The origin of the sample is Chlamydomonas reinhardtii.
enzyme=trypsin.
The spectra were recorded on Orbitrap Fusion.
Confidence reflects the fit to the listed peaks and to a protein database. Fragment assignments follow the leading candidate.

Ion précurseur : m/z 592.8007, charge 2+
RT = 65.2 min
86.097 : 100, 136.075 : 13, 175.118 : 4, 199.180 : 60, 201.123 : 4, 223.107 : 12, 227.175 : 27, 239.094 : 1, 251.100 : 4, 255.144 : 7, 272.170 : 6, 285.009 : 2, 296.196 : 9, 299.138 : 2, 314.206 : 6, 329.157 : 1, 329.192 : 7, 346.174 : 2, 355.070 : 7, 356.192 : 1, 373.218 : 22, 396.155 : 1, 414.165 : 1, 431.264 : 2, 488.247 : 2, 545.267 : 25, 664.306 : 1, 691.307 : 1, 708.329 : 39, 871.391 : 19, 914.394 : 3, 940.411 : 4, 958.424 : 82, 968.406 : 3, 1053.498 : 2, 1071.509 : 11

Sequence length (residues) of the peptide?
Length: 10 residues.

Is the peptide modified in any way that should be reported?
The answer is no.

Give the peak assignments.
175.118 [y1] | 272.170 [y2] | 373.218 [y3] | 488.247 [y4] | 545.267 [y5] | 708.329 [y6] | 871.391 [y7] | 958.424 [y8] | 1071.509 [y9] | 227.175 [b2] | 314.206 [b3] | 255.144 [y2-NH3] | 356.192 [y3-NH3] | 691.307 [y6-NH3] | 940.411 [y8-H2O] | 1053.498 [y9-H2O] | 296.196 [b3-H2O] | 199.180 [a2] | 201.123 [internal LS] | 223.107 [internal SY-CO] | 251.100 [internal SY] | 396.155 [internal SYY-H2O] | 414.165 [internal SYY] | 86.097 [immonium L/I] | 136.075 [immonium Y]

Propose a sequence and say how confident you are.
ILSYYGDTPR
Match probability: 99%

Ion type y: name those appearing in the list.
y1, y2, y3, y4, y5, y6, y7, y8 and y9.

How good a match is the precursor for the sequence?
Referenced to the computed m/z of 592.8009, the error is -0.4 ppm.